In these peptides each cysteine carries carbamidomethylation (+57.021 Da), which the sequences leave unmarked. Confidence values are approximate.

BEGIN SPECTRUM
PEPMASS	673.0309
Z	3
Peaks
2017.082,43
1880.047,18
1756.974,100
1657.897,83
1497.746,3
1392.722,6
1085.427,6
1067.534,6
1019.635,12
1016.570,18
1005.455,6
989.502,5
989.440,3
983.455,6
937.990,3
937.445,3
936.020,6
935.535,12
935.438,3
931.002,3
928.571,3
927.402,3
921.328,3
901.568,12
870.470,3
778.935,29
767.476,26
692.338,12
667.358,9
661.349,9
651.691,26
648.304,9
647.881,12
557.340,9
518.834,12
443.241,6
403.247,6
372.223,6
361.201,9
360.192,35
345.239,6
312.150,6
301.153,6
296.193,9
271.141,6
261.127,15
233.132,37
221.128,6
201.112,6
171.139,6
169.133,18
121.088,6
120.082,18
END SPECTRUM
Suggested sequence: M[Oxidation]LVTFDEELRPLPVSVR, probability 0.99
Modified residues: oxidation on M1 | Molecular formula: C90H149N23O27S | Explained intensity: 64% | Bond coverage: 8 of 16 | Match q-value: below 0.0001 | Observed mass: 2016.071 Da
Marked peaks:
1756.974  y15+
1657.897  y14+
2017.082  parent+
233.132  a2+
360.192  b3+
778.935  y13++
767.476  y7+
120.082  immonium F
261.127  b2+
518.834  y9++
647.881  y11++
935.535  y16++
1019.635  y9-NH3+
667.358  parent-NH3+++
557.340  y5+
1392.722  y12-NH3+
870.470  y15-NH3++

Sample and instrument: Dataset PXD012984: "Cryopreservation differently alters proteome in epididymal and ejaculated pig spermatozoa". Sample: Sus scrofa domesticus. Sperm pellets extracted in urea/thiourea/CHAPS buffer, cleaned by 1D SDS-PAGE, in-gel trypsin digestion; nanoLC C18 180 min gradient on TripleTOF 5600, data-dependent acquisition for the spectral library and SWATH for quantification. Sample conditions: material: spermatozoa. Protease used: trypsin. MS instrument: TripleTOF 5600.